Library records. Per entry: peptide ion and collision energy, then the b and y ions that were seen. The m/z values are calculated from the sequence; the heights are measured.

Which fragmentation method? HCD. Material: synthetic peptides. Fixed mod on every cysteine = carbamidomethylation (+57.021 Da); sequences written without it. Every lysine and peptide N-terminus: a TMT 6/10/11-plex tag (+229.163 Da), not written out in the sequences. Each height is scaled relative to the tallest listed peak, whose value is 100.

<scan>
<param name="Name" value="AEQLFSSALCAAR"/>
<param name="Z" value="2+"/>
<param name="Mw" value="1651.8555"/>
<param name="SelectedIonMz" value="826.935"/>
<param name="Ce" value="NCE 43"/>
<masses>175.119 246.156 301.207 317.193 430.250 477.224 558.308 590.308 661.345 671.393 748.377 818.461 835.409 905.493 982.477 992.525 1063.562 1095.562 1176.646 1223.620 1352.663 1478.751</masses>
<heights>94 13 63 17 82 12 100 9 12 83 10 26 16 15 17 14 13 13 6 13 7 6</heights>
<label>"y1" "y2" "b1" "y3" "b2" "y4" "b3" "y5" "y6" "b4" "y7" "b5" "y8" "b6" "y9" "b7" "b8" "y10" "b9" "y11" "y12" "b12"</label>
</scan>

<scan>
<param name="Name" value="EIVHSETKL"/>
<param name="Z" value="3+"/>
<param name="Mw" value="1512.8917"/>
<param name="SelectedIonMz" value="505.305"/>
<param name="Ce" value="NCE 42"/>
<masses>354.716 359.213 398.232 462.753 472.297 489.360 513.277 571.365 590.407 708.424 719.450 795.456 806.482 943.541</masses>
<heights>16 48 10 3 93 17 1 100 27 4 13 1 29 3</heights>
<label>"b4^2" "b1" "b5^2" "b6^2" "b2" "y2" "b7^2" "b3" "y3" "b4" "y4" "b5" "y5" "y6"</label>
</scan>

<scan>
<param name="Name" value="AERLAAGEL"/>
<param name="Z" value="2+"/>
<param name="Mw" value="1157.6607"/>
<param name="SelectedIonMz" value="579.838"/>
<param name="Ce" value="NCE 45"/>
<masses>132.102 301.207 350.221 385.740 421.258 430.250 449.769 514.290 586.351 699.435 729.425 770.472 858.468 898.531</masses>
<heights>65 100 19 36 16 94 36 39 19 6 36 10 10 6</heights>
<label>"y1" "b1" "b4^2" "b5^2" "b6^2" "b2" "b7^2" "b8^2" "b3" "b4" "y7" "b5" "y8" "b7"</label>
</scan>

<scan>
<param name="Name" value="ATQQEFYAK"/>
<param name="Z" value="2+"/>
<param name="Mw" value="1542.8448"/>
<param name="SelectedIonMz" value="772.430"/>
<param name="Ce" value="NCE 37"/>
<masses>301.207 376.276 402.255 447.313 530.314 610.376 658.372 757.445 787.415 886.487 934.483 1014.546 1097.547</masses>
<heights>41 100 22 34 23 28 23 36 43 17 34 17 21</heights>
<label>"b1" "y1" "b2" "y2" "b3" "y3" "b4" "y4" "b5" "y5" "b6" "y6" "b7"</label>
</scan>

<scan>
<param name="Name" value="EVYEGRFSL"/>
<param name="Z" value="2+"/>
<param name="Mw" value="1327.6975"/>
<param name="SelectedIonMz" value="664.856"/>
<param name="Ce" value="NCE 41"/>
<masses>132.102 219.134 359.213 366.202 458.281 482.258 522.303 579.325 599.309 621.345 708.367 750.387 807.409 871.431 970.499</masses>
<heights>14 28 96 6 97 40 6 76 16 100 17 97 45 35 69</heights>
<label>"y1" "y2" "b1" "y3" "b2" "b6^2" "y4" "y5" "b8^2" "b3" "y6" "b4" "b5" "y7" "y8"</label>
</scan>

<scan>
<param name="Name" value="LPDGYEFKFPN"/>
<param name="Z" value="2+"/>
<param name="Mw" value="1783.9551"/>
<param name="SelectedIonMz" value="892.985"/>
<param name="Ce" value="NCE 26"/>
<masses>230.114 343.254 377.182 555.334 612.355 704.897 721.861 734.440 775.419 778.432 826.958 881.508 904.461 1010.551 1051.530 1230.636 1345.663 1408.788 1442.715 1555.856</masses>
<heights>8 100 4 64 3 34 22 6 4 89 8 13 10 5 5 46 3 4 87 9</heights>
<label>"y2" "b1" "y3" "b3" "b4" "b8^2" "y10^2" "y4" "b5" "b9^2" "b10^2" "y5" "b6" "y6" "b7" "y8" "y9" "b8" "y10" "b9"</label>
</scan>

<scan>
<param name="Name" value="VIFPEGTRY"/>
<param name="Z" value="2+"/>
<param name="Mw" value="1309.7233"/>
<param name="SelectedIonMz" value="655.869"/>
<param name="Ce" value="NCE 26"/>
<masses>182.081 329.239 338.182 442.323 496.251 565.332 589.391 722.347 815.486 869.415 872.508 973.556 982.499</masses>
<heights>7 79 3 56 90 73 85 58 100 58 12 16 99</heights>
<label>"y1" "b1" "y2" "b2" "y4" "b8^2" "b3" "y6" "b5" "y7" "b6" "b7" "y8"</label>
</scan>

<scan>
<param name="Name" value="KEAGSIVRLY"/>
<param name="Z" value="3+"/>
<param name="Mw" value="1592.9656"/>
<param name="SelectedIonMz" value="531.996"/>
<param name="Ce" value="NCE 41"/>
<masses>182.081 294.218 295.165 358.739 394.258 422.768 451.266 466.284 522.826 550.335 572.361 663.419 716.471 750.451 807.472 878.509 931.561 1007.552 1044.645</masses>
<heights>11 9 6 23 7 13 6 100 75 9 39 6 4 7 22 29 13 21 6</heights>
<label>"y1" "b1^2" "y2" "b2^2" "b3^2" "b4^2" "y3" "b5^2" "b6^2" "y4" "b7^2" "y5" "b2" "y6" "y7" "y8" "b5" "y9" "b6"</label>
</scan>